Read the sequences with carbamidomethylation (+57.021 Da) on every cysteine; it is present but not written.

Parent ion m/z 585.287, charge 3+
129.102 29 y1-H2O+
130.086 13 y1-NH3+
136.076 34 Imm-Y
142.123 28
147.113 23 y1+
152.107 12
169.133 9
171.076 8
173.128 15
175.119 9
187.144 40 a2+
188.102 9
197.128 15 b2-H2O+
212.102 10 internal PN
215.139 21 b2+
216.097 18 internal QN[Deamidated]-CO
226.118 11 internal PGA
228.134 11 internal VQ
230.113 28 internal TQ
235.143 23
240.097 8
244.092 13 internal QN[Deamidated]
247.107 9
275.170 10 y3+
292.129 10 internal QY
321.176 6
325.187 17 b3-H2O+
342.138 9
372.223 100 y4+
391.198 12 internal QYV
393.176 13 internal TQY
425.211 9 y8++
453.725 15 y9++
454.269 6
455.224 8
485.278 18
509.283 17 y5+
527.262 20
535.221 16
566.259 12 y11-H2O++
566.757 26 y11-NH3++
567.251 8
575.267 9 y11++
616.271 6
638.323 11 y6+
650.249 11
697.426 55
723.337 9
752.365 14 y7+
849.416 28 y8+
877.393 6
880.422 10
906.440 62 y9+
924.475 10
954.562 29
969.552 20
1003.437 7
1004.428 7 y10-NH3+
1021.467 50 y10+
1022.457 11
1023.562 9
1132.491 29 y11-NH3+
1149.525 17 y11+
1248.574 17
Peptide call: LTQYVQN[Deamidated]GPNEHPGAK (confident, 99%)
Molecular formula: C76H116N22O26
Calculated monoisotopic mass: 1752.8431 Da
Matched intensity: 64%
Bonds covered: 11 of 15
Protein match: DNA-directed RNA polymerase subunit (SMACR_05005, A0A8S9A4X7)
Position in protein: 402-417
Observed mass: 1752.839 Da
Stretches of unproven order: L1-T2, Q3-V5, G14-A15

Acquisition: Material from Sordaria macrospora was analysed. Sample details: strain: R19027 (wild type); genotype: wild type; genome: PRJNA391581; material: mycelium; time: 7 days; medium: BMM liquid medium; method: trypsin digestion, pH 8. Digestion: trypsin.